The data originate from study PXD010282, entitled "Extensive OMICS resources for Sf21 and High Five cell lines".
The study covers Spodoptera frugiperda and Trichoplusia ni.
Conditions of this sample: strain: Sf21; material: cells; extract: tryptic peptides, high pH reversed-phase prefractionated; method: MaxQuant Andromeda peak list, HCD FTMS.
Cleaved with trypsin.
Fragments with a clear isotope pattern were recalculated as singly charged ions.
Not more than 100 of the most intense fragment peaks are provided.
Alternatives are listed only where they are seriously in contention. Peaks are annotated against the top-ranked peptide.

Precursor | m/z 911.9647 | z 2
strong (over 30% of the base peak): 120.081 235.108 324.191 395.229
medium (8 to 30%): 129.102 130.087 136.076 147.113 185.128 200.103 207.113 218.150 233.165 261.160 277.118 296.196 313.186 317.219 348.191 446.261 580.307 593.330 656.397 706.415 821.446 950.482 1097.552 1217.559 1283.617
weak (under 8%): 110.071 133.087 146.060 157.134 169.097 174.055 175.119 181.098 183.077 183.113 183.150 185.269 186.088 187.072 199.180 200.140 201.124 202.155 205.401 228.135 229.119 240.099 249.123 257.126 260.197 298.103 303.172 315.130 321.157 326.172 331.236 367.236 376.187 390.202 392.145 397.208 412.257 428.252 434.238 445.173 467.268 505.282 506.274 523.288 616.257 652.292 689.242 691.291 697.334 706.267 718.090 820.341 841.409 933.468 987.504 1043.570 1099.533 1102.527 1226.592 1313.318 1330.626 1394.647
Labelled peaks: 147.113 is y1 +K; 218.150 is y2 +A; 317.219 is y3 +V; 446.261 is y4 +E; 593.330 is y5 +F; 706.415 is y6 +L; 821.446 is y7 +D; 950.482 is y8 +E; 1097.552 is y9 +F; 1226.592 is y10 +E; 1283.617 is y11 +G; 228.135 is b2 +QV; 412.257 is b4 +LA; 129.102 is y1-H2O; 130.087 is y1-NH3; 201.124 is y2-NH3; 428.252 is y4-H2O; 1394.647 is y12-NH3; 697.334 is y12-H2O++; 324.191 is b3-NH3; 395.229 is b4-NH3; 523.288 is b5-NH3; 580.307 is b6-NH3; 200.140 is a2; 157.134 is LA-CO internal; 185.128 is LA internal; 186.088 is QG internal; 187.072 is GE internal; 200.103 is AQ internal; 229.119 is DL internal; 233.165 is LF-CO internal; 249.123 is EF-CO internal; 257.126 is AQG internal; 261.160 is LF internal; 277.118 is EF internal; 313.186 is LAQ internal; 315.130 is QGE internal; 376.187 is DLF internal; 390.202 is LFE internal; 392.145 is FED internal; 120.081 is F immonium
Peptide candidates: {"QVLAQGEFEDLFEVAK": 0.99}
Mods: none
Chemical formula: C83H127N19O27
Calculated mass: 1821.9149 Da
Share of listed intensity explained: 71%
Backbone bonds with an ion: 13 of 15
Observed mass: 1821.915 Da
Residues the ladder does not order: Q1-V2, L3-A4